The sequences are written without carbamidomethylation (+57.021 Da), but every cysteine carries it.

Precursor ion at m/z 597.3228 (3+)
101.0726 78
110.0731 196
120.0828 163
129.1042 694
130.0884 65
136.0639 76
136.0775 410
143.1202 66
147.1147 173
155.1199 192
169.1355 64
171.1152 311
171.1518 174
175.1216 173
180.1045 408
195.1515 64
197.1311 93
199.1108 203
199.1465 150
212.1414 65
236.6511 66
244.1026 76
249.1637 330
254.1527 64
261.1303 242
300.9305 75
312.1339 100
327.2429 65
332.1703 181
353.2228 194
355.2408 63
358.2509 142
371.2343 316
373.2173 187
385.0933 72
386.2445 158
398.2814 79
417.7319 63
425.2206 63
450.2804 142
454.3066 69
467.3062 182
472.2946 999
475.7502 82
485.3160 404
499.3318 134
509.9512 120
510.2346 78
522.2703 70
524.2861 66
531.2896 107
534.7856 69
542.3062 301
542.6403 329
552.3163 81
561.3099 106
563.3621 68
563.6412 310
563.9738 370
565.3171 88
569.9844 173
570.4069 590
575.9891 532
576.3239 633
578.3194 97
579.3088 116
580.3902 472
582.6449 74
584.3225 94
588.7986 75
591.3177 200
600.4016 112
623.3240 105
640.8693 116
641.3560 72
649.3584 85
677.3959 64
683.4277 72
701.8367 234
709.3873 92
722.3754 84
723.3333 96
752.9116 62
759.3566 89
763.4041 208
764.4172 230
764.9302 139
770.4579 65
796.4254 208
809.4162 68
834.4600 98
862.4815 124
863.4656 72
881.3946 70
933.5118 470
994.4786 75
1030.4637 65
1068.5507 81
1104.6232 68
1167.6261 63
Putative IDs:
* TPSSHIVSFSM(+15.99)KPVTR (prob. 99%)
Modified residues: oxidation on M11; Elemental formula: C78H128N22O24S; Calculated monoisotopic mass: 1788.9193 Da; Mass error: +15.2 ppm; Cleavages seen: 13 of 15; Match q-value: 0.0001; From protein: GntR family transcriptional regulator (BTBSAS_10168, A0A1D2KX73); Location: 98-113; Measured neutral mass: 1788.947 Da; Residues the ladder does not order: P13-T15
Matched peaks:
- 175.1216: y1
- 472.2946: y4
- 236.6511: y4^2
- 600.4016: y5
- 834.4600: y7
- 417.7319: y7^2
- 1068.5507: y9
- 534.7856: y9^2
- 1167.6261: y10
- 584.3225: y10^2
- 640.8693: y11^2
- 709.3873: y12^2
- 752.9116: y13^2
- 796.4254: y14^2
- 531.2896: y14^3
- 563.6412: y15^3
- 199.1108: b2
- 510.2346: b5
- 623.3240: b6
- 722.3754: b7
- 809.4162: b8
- 522.2703: b10^2
- 683.4277: y6-64
- 770.4579: y7-64
- 677.3959: y12-64^2
- 171.1152: a2
- 575.9891: precursor-64^3
- 591.3177: precursor-18^3
- 312.1339: internal-SSH
- 425.2206: internal-SSHI
- 110.0731: imm. H
- 120.0828: imm. F
- 563.9738: y15^3 M+1
- 576.3239: precursor-64^3 M+1

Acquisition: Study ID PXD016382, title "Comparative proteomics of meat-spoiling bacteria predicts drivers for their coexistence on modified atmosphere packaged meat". Sample details: material: bacterial cells; medium: meat simulation medium; time: exponential growth phase. Enzymatic digestion was performed using trypsin. The fragmentation method was HCD, and the measurements were made on Q Exactive HF-X.